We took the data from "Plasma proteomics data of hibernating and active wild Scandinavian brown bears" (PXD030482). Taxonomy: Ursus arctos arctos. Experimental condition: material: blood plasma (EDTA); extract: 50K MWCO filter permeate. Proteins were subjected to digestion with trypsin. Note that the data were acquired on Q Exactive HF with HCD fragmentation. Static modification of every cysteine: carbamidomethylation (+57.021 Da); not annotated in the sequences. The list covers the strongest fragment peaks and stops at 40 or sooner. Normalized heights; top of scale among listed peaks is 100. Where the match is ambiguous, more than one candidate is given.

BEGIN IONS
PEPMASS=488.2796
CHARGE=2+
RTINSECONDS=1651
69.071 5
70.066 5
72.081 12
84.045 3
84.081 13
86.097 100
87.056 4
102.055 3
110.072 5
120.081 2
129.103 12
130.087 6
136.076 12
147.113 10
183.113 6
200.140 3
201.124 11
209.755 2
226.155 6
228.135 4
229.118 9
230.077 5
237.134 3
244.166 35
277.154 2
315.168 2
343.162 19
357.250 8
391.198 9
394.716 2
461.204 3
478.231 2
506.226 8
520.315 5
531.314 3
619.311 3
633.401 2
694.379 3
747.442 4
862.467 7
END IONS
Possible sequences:
#1 IDNLYLPK	0.99
Elemental formula: C46H74N10O13
Precursor mass error: +1.0 ppm
Intensity explained: 85%
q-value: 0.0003
Residues whose order the peaks leave open: none
Annotation: 86.097 -> imm L/I, 244.166 -> y2+, 343.162 -> b3+, 84.081 -> imm K-NH3, 136.076 -> imm Y, 129.103 -> y1-H2O+, 201.124 -> a2+, 147.113 -> y1+, 229.118 -> b2+, 391.198 -> NLY internal, 357.250 -> y3+, 506.226 -> DNLY internal, 862.467 -> y7+, 130.087 -> y1-NH3+, 226.155 -> y2-H2O+, 70.066 -> imm P, 230.077 -> DN internal, 520.315 -> y4+, 747.442 -> y6+, 228.135 -> NL internal, 87.056 -> imm N, 200.140 -> NL-CO internal, 619.311 -> b5+, 633.401 -> y5+, 277.154 -> LY internal, 315.168 -> a3+